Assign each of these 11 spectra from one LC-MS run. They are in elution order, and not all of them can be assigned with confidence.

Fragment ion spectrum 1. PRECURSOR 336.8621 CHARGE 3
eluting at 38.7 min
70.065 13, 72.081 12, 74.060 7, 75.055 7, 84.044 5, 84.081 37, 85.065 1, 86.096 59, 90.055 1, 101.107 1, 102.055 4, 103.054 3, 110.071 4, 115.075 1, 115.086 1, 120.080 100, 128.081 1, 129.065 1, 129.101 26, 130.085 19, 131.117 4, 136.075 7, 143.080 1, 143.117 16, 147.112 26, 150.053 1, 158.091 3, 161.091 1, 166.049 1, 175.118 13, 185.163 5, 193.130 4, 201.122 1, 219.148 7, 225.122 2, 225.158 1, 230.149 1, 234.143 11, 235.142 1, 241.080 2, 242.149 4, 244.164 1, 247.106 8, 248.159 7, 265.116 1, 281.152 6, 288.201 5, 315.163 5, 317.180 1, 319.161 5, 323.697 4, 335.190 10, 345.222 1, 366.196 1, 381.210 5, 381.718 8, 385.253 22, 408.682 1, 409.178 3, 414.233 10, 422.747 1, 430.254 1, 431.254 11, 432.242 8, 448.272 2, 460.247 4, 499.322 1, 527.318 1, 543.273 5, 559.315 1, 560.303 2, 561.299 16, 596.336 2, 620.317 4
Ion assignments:
* 72.081 = imm V
* 74.060 = y1++
* 84.081 = imm K-NH3
* 86.096 = imm L/I
* 101.107 = imm K
* 120.080 = imm F
* 129.101 = y1-H2O
* 130.085 = y1-NH3
* 147.112 = y1
* 201.122 = int IS
* 219.148 = a2
* 230.149 = y2-H2O
* 248.159 = y2
* 281.152 = b5++
* 315.163 = int K[Methyl]GD
* 317.180 = y3-H2O
* 335.190 = y3
* 381.210 = b7++
* 381.718 = y7++
* 414.233 = int VK[Methyl]GD
* 431.254 = y8++
* 448.272 = y4
* 561.299 = b5
* 620.317 = y6
Peptide candidates:
1. FVK[Methyl]GDISTK [strong, 90%]
Cleavages seen: 7 of 8
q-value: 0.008

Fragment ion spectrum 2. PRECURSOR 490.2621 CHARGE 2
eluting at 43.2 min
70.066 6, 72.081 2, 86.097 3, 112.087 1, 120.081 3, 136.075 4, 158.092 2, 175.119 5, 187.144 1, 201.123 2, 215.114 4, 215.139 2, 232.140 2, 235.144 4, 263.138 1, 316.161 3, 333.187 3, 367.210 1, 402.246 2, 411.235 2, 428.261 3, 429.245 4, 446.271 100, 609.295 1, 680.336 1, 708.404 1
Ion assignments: no assignments
Peptide candidates: not identified

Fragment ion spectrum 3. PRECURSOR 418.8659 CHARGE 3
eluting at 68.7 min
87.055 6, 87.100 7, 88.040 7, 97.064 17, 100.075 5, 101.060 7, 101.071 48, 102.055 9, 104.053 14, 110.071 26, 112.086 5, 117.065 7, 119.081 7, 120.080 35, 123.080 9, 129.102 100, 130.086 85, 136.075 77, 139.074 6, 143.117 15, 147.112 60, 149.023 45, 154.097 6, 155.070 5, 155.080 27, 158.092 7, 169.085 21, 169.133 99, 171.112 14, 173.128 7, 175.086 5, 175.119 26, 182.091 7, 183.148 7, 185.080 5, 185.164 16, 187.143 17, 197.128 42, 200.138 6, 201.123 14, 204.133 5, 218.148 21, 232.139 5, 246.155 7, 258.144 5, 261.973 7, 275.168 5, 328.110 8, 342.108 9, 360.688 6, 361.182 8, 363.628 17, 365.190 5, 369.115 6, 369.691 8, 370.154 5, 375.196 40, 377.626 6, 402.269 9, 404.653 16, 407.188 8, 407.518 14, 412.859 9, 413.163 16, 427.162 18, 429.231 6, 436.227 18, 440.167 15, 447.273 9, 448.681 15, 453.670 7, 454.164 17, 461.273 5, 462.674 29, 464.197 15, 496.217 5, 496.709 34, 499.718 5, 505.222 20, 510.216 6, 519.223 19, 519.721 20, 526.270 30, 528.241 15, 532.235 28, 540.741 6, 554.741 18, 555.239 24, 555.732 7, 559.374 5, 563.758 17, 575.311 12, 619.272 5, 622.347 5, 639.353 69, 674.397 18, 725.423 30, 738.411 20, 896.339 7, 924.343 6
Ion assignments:
* 101.071 = a1
* 104.053 = imm M
* 129.102 = y1-H2O
* 130.086 = y1-NH3
* 147.112 = y1
* 182.091 = b2-H2O
* 200.138 = y2-H2O
* 201.123 = y2-NH3
* 218.148 = y2
* 370.154 = b4-H2O
* 402.269 = y4
* 412.859 = precursor-H2O+++
* 519.721 = y10-NH3++
* 528.241 = y10++
* 555.239 = y11-NH3++
* 563.758 = y11++
* 924.343 = b9
Peptide candidates:
1. QAMGEQAVALAK + a calcium ion in place of two protons (+37.947 Da) (site open) [strong, 90%]

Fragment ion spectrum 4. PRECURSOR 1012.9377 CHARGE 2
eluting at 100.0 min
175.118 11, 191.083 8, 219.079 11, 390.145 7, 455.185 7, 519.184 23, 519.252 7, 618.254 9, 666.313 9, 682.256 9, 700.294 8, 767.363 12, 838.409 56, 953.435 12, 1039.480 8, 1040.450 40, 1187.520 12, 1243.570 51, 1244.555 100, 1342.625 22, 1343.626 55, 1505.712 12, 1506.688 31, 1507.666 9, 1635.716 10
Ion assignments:
* 175.118 = y1
* 191.083 = a2
* 219.079 = b2
* 390.145 = b4
* 455.185 = b5-CH4SO
* 519.184 = b5
* 519.252 = y4
* 618.254 = b6-CH4SO
* 666.313 = y5
* 682.256 = b6
* 767.363 = y6
* 838.409 = y7
* 953.435 = y8
* 1040.450 = y9
* 1187.520 = y10
* 1244.555 = y11
* 1343.626 = y12
* 1506.688 = y13
* 1635.716 = y14
Peptide candidates:
1. M[Oxidation]AGNEYVGFSN[Deamidated]ATFQSER [very strong, 99%]
Cleavages seen: 13 of 17
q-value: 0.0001

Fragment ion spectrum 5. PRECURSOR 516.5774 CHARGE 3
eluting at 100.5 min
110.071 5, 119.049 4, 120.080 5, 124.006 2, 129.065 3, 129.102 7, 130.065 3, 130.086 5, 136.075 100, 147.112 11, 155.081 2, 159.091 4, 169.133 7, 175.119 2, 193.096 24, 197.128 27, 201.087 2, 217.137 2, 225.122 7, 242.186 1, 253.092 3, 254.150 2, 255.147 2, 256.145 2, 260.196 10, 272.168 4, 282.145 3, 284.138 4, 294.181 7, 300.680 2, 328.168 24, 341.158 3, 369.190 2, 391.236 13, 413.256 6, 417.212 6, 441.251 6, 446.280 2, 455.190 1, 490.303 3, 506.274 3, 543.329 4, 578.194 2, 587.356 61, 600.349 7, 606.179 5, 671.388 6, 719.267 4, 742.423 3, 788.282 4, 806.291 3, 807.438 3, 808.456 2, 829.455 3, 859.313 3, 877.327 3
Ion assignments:
* 110.071 = imm H
* 124.006 = a1
* 129.102 = y1-H2O
* 130.086 = y1-NH3
* 147.112 = y1
* 159.091 = imm W
* 242.186 = y2-H2O
* 260.196 = y2
* 272.168 = y4++
* 300.680 = y5++
* 446.280 = y3
* 543.329 = y4
* 600.349 = y5
* 606.179 = b5
* 671.388 = y6
* 719.267 = b6
* 742.423 = y7
* 788.282 = b7-H2O
* 806.291 = b7
* 829.455 = y8
* 859.313 = b8-H2O
* 877.327 = b8
Peptide candidates:
1. C[Trioxidation]TTDHISAAGPWLK [moderate, 80%]

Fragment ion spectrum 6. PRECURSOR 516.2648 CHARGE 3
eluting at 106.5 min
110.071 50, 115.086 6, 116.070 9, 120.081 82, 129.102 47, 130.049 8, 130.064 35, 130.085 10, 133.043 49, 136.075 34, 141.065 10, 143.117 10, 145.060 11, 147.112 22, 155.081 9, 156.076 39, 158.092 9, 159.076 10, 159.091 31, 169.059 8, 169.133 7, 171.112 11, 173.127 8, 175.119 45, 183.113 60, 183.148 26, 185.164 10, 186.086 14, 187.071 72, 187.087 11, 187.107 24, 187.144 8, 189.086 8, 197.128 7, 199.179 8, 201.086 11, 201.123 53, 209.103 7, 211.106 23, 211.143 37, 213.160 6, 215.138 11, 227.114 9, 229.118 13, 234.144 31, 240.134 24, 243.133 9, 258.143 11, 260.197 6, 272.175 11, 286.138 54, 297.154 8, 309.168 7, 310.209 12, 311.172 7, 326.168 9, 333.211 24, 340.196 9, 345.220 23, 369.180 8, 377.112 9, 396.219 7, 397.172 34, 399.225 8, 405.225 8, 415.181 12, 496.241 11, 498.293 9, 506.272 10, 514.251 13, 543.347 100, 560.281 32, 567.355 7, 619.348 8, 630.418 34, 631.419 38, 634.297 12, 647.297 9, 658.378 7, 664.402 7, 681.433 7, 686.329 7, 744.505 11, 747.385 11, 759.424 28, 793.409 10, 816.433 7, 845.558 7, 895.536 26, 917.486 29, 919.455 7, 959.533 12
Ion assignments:
* 129.102 = y1-H2O
* 130.085 = y1-NH3
* 133.043 = imm C(cam)
* 147.112 = y1
* 201.123 = a2
* 211.106 = b2-H2O
* 215.138 = y4-NH3++
* 229.118 = b2
* 234.144 = y2
* 258.143 = a3
* 272.175 = y5++
* 286.138 = b3
* 310.209 = int PLV
* 326.168 = int DPL
* 333.211 = y3
* 377.112 = int C[Carbamidomethyl]TD
* 397.172 = b4-H2O
* 399.225 = int GEVL
* 415.181 = b4
* 496.241 = b5-H2O
* 514.251 = b5
* 543.347 = y5
* 658.378 = y6
* 759.424 = y7
* 919.455 = y8
Peptide candidates:
1. EVGEVLC[Carbamidomethyl]TDPLVSK with an M+1 precursor [very strong, 99%]
Cleavages seen: 11 of 13
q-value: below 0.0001

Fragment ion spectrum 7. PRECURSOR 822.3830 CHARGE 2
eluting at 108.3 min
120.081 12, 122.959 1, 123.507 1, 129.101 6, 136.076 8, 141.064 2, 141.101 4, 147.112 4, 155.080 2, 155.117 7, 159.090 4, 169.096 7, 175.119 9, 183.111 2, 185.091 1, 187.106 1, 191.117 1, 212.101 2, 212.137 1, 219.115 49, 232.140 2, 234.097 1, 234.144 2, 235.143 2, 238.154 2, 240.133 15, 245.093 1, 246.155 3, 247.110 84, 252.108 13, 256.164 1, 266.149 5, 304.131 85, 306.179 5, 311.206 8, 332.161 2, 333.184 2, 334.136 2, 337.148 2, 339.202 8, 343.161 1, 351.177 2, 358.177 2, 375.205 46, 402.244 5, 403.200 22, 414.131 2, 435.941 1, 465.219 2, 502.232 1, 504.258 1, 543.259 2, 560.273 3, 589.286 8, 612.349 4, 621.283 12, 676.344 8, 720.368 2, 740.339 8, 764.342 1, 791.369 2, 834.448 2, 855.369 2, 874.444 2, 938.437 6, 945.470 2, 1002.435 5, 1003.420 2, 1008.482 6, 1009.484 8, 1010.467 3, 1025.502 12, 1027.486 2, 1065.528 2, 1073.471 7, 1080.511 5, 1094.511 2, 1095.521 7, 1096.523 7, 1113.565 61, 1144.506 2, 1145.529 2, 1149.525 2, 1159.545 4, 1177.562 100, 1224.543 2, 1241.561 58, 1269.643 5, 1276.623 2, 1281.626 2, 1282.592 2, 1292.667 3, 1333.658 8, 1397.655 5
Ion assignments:
* 120.081 = imm F
* 141.101 = int PA-CO
* 169.096 = int PA
* 175.119 = y1
* 183.111 = b2-CH4SO
* 219.115 = a2
* 232.140 = y2
* 240.133 = b3-CH4SO
* 247.110 = b2
* 256.164 = int VGV
* 304.131 = b3
* 333.184 = y3
* 334.136 = int AFD
* 339.202 = b4-CH4SO
* 375.205 = a4
* 403.200 = b4
* 621.283 = y11++
* 740.339 = y6
* 855.369 = y7
* 1002.435 = y8
* 1073.471 = y9
* 1144.506 = y10
* 1224.543 = y11-NH3
* 1241.561 = y11
* 1397.655 = y13
Peptide candidates:
1. M[Oxidation]VGVPAAFDMM[Dioxidation]LTGR [weak, 45%]
2. M[Oxidation]VGVPAAFDM[Dioxidation]MLTGR [weak, 45%]
Positional isomers that this scan does not fully resolve.

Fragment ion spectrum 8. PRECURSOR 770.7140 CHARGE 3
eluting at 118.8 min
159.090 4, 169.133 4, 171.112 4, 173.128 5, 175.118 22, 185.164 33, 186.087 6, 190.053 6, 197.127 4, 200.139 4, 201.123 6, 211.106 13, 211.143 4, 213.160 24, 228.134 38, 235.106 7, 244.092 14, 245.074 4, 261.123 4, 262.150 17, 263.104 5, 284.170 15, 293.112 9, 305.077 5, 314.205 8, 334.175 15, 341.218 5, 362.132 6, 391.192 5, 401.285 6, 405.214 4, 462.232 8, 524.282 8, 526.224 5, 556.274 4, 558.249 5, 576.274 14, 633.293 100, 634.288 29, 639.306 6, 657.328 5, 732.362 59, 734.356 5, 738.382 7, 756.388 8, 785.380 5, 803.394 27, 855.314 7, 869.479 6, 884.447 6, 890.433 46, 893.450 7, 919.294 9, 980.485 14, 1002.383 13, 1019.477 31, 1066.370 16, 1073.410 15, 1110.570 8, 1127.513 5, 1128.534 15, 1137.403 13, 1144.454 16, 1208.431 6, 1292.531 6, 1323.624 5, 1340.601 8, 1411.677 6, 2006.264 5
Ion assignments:
* 200.139 = a2
* 211.106 = b2-NH3
* 228.134 = b2
* 284.170 = y2
* 341.218 = b3
* 524.282 = b6-H2O
* 639.306 = b7-H2O
* 657.328 = b7
* 785.380 = b8
* 893.450 = y7
* 980.485 = y8
* 1127.513 = y9
* 1411.677 = y12
Peptide candidates:
1. VQLGGSDQLGNIM[Oxidation]SGYEFIHK with an M+1 precursor [strong, 90%]
Cleavages seen: 9 of 20
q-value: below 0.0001

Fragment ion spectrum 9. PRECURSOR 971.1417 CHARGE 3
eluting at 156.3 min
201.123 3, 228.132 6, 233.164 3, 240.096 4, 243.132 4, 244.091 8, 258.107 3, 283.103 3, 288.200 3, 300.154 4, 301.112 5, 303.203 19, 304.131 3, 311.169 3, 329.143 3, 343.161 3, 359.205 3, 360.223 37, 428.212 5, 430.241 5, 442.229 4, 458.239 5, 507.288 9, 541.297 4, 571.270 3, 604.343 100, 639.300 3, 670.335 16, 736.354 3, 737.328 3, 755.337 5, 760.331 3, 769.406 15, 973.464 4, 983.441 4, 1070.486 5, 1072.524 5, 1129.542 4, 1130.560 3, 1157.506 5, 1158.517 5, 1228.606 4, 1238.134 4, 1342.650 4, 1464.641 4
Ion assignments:
* 201.123 = int IS
* 240.096 = int EQ-H2O
* 243.132 = int LE
* 244.091 = int NE
* 258.107 = int EQ
* 283.103 = int NEG-H2O
* 300.154 = b3
* 301.112 = int NEG
* 303.203 = y3
* 304.131 = int VGM[Oxidation]
* 329.143 = int AEQ
* 343.161 = int VNE
* 360.223 = y4
* 428.212 = b4
* 442.229 = int AEQL
* 458.239 = int PFGGV
* 507.288 = y5
* 541.297 = b5
* 604.343 = y6
* 670.335 = b6
* 755.337 = y7
* 769.406 = b7
* 973.464 = b9
* 983.441 = y9
* 1070.486 = y10
* 1072.524 = b10
* 1129.542 = b11
* 1157.506 = y11
* 1158.517 = y11 isotope
* 1228.606 = b12
* 1342.650 = b13
Peptide candidates:
1. VAEQLEVGM[Oxidation]VGVNEGLISSVEC[Trioxidation]PFGGVK [strong, 90%]
Cleavages seen: 18 of 27
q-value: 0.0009

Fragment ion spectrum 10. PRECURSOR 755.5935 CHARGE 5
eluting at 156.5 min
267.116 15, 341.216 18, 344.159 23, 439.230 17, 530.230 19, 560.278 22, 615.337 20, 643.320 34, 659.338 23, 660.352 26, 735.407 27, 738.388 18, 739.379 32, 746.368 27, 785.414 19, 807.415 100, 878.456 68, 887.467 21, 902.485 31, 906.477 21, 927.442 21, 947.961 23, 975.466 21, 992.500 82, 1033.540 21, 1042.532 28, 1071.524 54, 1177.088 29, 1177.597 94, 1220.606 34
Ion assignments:
* 341.216 = b3
* 643.320 = y6-NH3
* 660.352 = y6
* 738.388 = y14++
* 807.415 = y7
* 878.456 = y8
* 975.466 = y9-NH3
* 992.500 = y9
* 1177.088 = b23++
* 1177.597 = b23++ isotope
* 1220.606 = y11
Peptide candidates:
1. LVQFQAPHLEEPHLGLESGVGGGVVDLNAFDSTLPK with an M+3 precursor [weak, 55%]
2. LVQFQ[Deamidated]APHLEEPHLGLESGVGGGVVDLNAFDSTLPK with an M+2 precursor [very weak, 5%]
Deamidation and a 13C precursor both add about 1 Da.

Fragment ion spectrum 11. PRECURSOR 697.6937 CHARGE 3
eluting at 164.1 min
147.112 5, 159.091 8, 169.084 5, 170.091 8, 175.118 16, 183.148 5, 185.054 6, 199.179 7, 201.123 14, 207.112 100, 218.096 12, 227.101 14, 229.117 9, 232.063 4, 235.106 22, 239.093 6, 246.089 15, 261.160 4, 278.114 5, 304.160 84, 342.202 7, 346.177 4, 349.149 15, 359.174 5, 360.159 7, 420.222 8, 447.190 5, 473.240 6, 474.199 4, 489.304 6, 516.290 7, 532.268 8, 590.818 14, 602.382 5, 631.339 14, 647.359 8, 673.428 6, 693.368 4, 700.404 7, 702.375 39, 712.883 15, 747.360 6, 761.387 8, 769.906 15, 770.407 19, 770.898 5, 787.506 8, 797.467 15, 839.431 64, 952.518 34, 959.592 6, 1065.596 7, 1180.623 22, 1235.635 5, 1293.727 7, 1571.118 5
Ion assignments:
* 175.118 = y1
* 201.123 = int LD-CO
* 207.112 = int AY-CO
* 229.117 = int LD
* 235.106 = int AY
* 278.114 = int YN
* 304.160 = y2
* 342.202 = int LDI
* 349.149 = int AYN
* 420.222 = y7++
* 532.268 = y4
* 590.818 = y10++
* 631.339 = y5
* 647.359 = y11++
* 702.375 = y6
* 839.431 = y7
* 952.518 = y8
* 1065.596 = y9
* 1180.623 = y10
* 1293.727 = y11
Peptide candidates:
1. SSKAYNM[Oxidation]LDIIHAVIDER [strong, 90%]
Cleavages seen: 10 of 17
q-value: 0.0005

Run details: Origin (species): Mus musculus. The protein sample was treated with trypsin for digestion. Acquisition: HCD on Q Exactive.